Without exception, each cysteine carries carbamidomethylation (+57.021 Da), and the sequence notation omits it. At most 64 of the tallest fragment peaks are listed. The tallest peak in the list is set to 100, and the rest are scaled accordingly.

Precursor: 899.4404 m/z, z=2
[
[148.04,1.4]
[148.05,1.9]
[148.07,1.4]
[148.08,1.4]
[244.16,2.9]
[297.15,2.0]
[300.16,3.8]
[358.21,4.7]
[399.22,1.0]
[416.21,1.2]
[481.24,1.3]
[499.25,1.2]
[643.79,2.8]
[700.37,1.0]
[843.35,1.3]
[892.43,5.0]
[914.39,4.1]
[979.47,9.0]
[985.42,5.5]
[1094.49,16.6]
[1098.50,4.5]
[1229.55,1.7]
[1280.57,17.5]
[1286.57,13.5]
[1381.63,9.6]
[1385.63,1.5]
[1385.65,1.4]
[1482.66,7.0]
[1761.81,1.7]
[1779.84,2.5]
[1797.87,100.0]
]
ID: IGELVGMLAAHCQGEGR [confident]
Formula: C74H124N24O24S2; Precursor mass error: +0.0 ppm; Intensity explained: 61%; Measured neutral mass: 1796.866 Da; Order not fixed by the main ion series: I1-E3, H11-R17
Marked peaks: y7 = 843.35, y8 +A = 914.39, y9 +A = 985.42, y10 +L = 1098.50, y11 +M = 1229.55, y12 +G = 1286.57, y12^2 = 643.79, y13 +V = 1385.65, b3 +IGE = 300.16, b7 = 700.37, p = 1797.87

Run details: The origin of the sample is Mus musculus. Experimental condition: material: CD4+ effector T cells; extract: Strep-Tactin affinity purification of PD-1 complexes. Digestion protease: trypsin. Spectra were acquired on Orbitrap Fusion Lumos. Note that fragments of known charge are reported as if singly charged.